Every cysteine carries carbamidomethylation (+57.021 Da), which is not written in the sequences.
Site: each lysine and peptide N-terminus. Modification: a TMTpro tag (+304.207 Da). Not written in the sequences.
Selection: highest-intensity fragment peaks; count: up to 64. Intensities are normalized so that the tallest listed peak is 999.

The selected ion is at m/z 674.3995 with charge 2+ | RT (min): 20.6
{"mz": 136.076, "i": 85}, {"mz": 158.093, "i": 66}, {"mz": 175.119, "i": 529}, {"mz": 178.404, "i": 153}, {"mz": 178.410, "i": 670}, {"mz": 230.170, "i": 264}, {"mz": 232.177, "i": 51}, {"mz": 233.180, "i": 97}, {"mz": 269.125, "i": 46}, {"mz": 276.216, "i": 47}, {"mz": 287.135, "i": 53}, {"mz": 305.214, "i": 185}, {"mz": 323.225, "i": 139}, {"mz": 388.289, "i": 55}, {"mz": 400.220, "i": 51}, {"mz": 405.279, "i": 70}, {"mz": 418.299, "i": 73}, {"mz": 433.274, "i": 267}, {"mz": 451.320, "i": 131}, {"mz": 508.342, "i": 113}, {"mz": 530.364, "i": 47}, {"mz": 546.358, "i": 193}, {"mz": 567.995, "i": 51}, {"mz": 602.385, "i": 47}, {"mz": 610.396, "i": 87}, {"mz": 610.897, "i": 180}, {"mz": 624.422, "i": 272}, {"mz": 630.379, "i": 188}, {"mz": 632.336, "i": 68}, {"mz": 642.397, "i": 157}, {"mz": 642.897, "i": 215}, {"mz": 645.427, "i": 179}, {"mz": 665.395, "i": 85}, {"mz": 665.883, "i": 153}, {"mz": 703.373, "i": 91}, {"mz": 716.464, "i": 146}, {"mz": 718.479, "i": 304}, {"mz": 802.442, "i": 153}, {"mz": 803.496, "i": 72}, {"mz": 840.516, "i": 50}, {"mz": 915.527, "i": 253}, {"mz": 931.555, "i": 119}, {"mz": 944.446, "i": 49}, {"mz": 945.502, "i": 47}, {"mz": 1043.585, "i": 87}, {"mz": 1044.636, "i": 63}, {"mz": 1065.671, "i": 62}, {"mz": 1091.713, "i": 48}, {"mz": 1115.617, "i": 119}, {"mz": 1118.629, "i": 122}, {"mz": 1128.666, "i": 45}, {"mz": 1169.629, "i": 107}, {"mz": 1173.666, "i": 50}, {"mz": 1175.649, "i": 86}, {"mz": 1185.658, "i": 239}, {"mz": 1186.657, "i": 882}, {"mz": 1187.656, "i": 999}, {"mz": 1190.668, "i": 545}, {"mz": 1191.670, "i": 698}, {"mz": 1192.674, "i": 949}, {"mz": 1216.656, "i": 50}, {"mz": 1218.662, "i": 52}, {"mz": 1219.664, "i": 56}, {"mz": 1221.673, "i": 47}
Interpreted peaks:
y1 +R: 175.12
y5: 632.34
y6 +A: 703.37
y7 +V: 802.44
y8 +I: 915.53
b1 +Q: 433.27
b2 +I: 546.36
b3 +V: 645.43
b4 +A: 716.46
b5 +S: 803.50
b6 +Q: 931.56
b7 +L: 1044.64
y1-NH3: 158.09
y2-NH3: 287.14
y3-NH3: 400.22
a1: 405.28
prec-H2O^2: 665.40
prec-NH3^2: 665.88
cleaved tag: 305.21
Best candidate: QIVASQLER
How sure: 99%
Other contenders: -
Mods: only the fixed ones | Molecular formula: C52[13C]7H103N15[15N]2O18 | Calculated monoisotopic mass: 1346.7843 Da | Matched intensity: 24% | Bonds covered: 8 of 8 | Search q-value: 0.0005

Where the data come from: Organism: Homo sapiens. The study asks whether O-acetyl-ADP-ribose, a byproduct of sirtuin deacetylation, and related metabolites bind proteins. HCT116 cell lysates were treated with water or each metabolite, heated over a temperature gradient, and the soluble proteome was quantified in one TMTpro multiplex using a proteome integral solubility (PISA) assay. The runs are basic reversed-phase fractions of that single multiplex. Recorded for this sample: strain: HCT116; material: cell lysate; extract: soluble fraction after 48-58 °C heat gradient; multiplexed treatments: water control, O-acetyl-ADP-ribose, ADP-ribose, nicotinamide, NAD, AMP (1 mM each). Protease used: trypsin. Mass spectrometer: Orbitrap Fusion Lumos. Fragmentation method: HCD.